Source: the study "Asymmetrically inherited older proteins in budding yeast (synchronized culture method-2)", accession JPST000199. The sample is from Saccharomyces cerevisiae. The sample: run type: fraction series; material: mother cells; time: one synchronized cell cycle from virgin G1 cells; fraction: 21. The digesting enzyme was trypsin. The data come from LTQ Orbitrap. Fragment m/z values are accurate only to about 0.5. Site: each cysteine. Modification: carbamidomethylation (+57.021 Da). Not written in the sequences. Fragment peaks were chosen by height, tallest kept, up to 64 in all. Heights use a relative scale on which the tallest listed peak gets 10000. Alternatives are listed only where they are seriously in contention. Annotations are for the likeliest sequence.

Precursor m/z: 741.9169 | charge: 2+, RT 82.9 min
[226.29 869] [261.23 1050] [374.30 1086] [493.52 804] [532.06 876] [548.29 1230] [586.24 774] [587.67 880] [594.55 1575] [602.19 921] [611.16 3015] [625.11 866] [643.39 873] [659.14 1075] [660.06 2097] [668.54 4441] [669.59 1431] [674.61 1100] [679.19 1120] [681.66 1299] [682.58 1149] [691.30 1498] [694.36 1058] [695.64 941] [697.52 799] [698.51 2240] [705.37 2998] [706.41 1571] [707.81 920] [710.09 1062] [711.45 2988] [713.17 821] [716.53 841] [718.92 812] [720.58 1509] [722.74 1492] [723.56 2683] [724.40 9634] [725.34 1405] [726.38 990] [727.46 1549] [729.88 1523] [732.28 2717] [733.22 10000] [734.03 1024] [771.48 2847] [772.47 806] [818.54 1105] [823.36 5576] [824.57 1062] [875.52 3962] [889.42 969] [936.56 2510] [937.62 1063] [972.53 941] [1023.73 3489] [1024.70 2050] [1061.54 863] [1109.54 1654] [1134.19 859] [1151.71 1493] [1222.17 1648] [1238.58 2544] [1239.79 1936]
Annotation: y4+ (493.52) | y5+ (594.55) | y12++ (668.54) | y6-NH3+ (705.37) | y6-NH3+ 13C (706.41) | parent-H2O++ (733.22) | y7+ (823.36) | b8+ (889.42) | y8+ (936.56) | y8+ 13C (937.62) | b9-H2O+ (972.53) | y9+ (1023.73) | y9+ 13C (1024.70) | y10+ (1151.71) | y11+ (1238.58)
Proposed peptides:
  FPSQSITQTLINK[+6.0201]: 99%
Elemental formula: C60[13C]6H109N17O21 | Calculated mass: 1481.8185 Da | Precursor error: +0.5 ppm | Explained intensity: 35% | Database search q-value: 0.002 | Source protein: Chromatin structure-remodeling complex protein RSC3 (RSC3, Q06639) | Protein's organism: Saccharomyces cerevisiae | Observed mass: 1481.819 Da